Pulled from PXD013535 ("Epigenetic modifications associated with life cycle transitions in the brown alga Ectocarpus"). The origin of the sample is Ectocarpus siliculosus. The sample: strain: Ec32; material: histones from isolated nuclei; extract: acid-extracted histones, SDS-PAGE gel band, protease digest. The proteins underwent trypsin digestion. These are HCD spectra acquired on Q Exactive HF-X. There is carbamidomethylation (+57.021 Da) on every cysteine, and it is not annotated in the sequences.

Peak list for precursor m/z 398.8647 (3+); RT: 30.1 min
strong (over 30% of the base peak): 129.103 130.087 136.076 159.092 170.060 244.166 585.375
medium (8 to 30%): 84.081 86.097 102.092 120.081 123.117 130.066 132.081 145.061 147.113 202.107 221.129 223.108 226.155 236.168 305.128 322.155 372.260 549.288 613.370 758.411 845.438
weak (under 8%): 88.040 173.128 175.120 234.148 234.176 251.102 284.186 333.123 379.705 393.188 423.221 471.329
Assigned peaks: y1 +K at 147.113 | y2 +P at 244.166 | y3 +K at 372.260 | y4 +V at 471.329 | y4++ at 236.168 | y7 +GDD at 758.411 | y7++ at 379.705 | y8 +S at 845.438 | y8++ at 423.221 | y1-H2O at 129.103 | y1-NH3 at 130.087 | y2-H2O at 226.155 | a2 at 322.155 | parent-NH3+++ at 393.188 | int SG at 145.061 | int YS-CO at 223.108 | int YS at 251.102 | imm K-NH3 at 84.081 | imm D at 88.040 | imm Y at 136.076 | imm W at 159.092
Top candidate: WYSGDDVKPK
Certainty: 99%
Other candidates: -
Modified residues: none | Error: +0.5 ppm | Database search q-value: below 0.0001 | Source protein: 60S ribosomal protein L6 (Esi_0055_0025, D7G468) | Residues: 14-23 | Organism: Ectocarpus siliculosus